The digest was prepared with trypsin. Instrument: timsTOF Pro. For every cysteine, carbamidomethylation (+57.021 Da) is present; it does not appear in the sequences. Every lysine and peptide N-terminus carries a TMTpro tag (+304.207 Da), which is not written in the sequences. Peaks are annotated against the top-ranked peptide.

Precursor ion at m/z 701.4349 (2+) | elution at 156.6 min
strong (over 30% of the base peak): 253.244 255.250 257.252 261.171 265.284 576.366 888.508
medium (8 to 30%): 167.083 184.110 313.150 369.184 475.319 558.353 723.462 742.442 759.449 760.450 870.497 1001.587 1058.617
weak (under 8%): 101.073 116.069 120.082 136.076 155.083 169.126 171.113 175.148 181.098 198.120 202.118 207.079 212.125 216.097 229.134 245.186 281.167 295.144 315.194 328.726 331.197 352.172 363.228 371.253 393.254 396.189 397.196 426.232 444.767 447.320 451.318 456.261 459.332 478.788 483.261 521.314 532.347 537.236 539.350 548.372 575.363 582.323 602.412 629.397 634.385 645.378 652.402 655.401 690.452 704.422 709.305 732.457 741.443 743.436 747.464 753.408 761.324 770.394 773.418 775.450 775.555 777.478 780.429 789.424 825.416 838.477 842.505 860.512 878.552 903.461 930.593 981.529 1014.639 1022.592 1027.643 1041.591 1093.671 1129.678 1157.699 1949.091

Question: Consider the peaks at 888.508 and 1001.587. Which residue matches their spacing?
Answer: Delta = 113.079; match: leucine or isoleucine (L/I) (residue mass 113.084).

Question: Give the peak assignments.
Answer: 245.186 = y2, 475.319 = b2, 576.366 = b3, 760.450 = b5, 888.508 = b6, 1001.587 = b7, 1058.617 = b8, 558.353 = b3-H2O, 655.401 = b4-H2O, 742.442 = b5-H2O, 870.497 = b6-H2O, 1041.591 = b8-NH3, 447.320 = a2, 548.372 = a3, 732.457 = a5, 860.512 = a6, 313.150 = internal PSQ, 426.232 = internal PSQI, 582.323 = internal PSQIGV

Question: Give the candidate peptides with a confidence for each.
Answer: GLTPSQIGVIL [99%]

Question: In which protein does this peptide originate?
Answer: Small ribosomal subunit protein uS15 (RPS13, Q9WVH0), residues 44 to 54 (other genes whose proteins hold it: 4).

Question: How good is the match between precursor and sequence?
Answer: The error is -0.8 ppm relative to the theoretical m/z of 701.4355.